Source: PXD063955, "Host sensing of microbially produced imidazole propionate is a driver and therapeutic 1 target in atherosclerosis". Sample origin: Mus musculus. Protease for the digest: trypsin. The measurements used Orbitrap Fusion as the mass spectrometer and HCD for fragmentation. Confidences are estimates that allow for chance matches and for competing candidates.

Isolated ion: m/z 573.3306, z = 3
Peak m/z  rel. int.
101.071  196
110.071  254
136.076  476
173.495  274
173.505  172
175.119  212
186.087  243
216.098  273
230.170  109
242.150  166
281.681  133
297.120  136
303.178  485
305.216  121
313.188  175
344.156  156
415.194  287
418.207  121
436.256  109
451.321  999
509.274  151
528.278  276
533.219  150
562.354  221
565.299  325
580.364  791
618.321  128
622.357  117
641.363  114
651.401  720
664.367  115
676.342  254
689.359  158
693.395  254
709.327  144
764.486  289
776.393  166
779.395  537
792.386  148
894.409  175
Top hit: SQQALLQGQLAEK[+304.2071]
Conf.: 99%
Intensity explained: 50% | Bond coverage: 9 of 12 | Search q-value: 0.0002 | Neutral mass: 1716.970 Da
Ion assignments:
  101.071 immonium Q
  186.087 QG internal
  216.098 b2
  242.150 LQ internal
  281.681 y2-H2O²⁺
  305.216 cleaved tag
  313.188 QAL internal
  344.156 b3
  415.194 b4
  451.321 y1
  528.278 b5
  562.354 y2-H2O
  580.364 y2
  641.363 b6
  651.401 y3
  764.486 y4